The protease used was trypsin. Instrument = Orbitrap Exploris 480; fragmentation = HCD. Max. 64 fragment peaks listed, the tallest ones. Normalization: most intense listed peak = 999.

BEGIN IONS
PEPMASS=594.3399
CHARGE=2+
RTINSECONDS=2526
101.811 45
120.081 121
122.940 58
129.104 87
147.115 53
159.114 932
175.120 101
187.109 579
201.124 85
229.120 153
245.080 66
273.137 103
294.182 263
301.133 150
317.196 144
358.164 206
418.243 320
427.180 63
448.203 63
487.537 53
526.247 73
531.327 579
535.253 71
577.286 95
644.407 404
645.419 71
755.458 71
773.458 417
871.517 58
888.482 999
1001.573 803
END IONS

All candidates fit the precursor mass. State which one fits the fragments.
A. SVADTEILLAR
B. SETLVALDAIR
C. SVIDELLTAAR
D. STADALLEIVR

SVIDELLTAAR, option C. Ion matches (b and y): 3 for A, 2 for B, 9 for C and 1 for D.

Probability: 0.99
Matched peaks: 175.120 (y1); 317.196 (y3); 418.243 (y4); 531.327 (y5); 644.407 (y6); 773.458 (y7); 888.482 (y8); 1001.573 (y9); 187.109 (b2); 526.247 (b5-H2O); 159.114 (a2); 201.124 (ID-CO internal); 229.120 (ID internal); 245.080 (DE internal); 358.164 (IDE internal)